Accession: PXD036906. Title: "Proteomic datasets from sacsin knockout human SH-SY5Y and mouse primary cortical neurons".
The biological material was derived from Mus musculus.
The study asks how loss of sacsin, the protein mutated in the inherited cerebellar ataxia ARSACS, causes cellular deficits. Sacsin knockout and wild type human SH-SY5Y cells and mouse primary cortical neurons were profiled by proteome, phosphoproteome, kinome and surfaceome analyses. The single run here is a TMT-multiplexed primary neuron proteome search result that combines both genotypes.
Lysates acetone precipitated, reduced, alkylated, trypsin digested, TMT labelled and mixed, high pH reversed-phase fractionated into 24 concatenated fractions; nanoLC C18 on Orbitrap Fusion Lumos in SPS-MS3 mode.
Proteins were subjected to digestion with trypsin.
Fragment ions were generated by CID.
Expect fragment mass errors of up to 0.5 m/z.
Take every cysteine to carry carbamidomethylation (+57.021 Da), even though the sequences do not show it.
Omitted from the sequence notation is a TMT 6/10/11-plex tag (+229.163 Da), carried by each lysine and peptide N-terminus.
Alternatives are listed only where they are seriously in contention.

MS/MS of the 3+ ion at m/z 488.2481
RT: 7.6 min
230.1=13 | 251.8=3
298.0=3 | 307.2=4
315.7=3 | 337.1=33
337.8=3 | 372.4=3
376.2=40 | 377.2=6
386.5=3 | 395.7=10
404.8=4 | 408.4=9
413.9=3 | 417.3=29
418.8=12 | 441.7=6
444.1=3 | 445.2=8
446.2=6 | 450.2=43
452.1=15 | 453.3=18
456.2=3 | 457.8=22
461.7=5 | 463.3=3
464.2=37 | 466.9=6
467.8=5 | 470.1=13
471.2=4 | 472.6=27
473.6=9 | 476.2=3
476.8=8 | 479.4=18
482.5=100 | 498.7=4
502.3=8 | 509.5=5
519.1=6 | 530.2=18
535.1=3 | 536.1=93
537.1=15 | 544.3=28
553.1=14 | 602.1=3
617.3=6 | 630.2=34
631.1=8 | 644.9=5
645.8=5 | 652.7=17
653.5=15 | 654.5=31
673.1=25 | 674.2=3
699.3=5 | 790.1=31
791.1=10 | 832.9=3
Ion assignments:
y(1) +K: 376.2
y(2) +C: 536.1
y(3) +H: 673.1
y(3)^2: 337.1
y(4)^2 +C: 417.3
y(6)^2 +GQ: 509.5
b(2) +TN: 445.2
b(3) +G: 502.3
b(4) +Q: 630.2
b(5) +C: 790.1
b(5)^2: 395.7
b(6)^2 +H: 464.2
b(7)^2 +C: 544.3
y(2)-NH3: 519.1
precursor-H2O^3: 482.5
y(1) M+1: 377.2
y(2) M+1: 537.1
b(4) M+1: 631.1
y(3) M+1: 674.2
b(5) M+1: 791.1
Assignment: TNGQCHCK
Estimated probability: 99%
Lower-ranked matches: none
Calculated mass: 1461.7222 Da; Cleavages seen: 6 of 7; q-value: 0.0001; Organism: Mus musculus; Residues whose order the peaks leave open: T1-N2